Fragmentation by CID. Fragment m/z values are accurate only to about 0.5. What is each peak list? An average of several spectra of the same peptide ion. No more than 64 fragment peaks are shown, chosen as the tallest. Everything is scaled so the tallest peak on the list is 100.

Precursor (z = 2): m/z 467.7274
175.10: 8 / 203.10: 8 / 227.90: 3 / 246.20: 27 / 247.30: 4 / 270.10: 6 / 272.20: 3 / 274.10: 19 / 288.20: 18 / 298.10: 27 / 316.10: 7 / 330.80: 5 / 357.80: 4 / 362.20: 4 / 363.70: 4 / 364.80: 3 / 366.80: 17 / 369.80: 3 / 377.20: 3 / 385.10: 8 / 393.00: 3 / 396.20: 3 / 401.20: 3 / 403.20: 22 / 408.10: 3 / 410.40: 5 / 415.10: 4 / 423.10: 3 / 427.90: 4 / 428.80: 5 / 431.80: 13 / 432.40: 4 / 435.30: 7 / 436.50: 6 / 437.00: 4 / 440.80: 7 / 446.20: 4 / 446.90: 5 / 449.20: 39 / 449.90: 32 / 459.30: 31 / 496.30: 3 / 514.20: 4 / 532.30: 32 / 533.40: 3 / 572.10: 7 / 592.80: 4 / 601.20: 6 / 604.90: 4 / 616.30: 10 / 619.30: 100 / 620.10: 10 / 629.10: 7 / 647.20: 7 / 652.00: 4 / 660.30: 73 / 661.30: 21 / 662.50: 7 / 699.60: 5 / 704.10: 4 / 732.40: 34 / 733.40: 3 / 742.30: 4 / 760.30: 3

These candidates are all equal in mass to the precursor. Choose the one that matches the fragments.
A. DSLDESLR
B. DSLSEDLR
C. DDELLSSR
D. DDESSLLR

DSLSEDLR, listed as B. Matching b and y ions: 10 for A, 12 for B, 5 for C and 8 for D.

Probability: 0.99
Peak identities: 175.10 y1 or a2; 203.10 b2; 288.20 y2 or a3; 298.10 b3-H2O; 316.10 b3; 366.80 y6++; 403.20 y3 or b4; 532.30 y4; 533.40 y4 13C; 619.30 y5; 647.20 b6; 732.40 y6; 733.40 y6 13C; 742.30 b7-H2O; 760.30 b7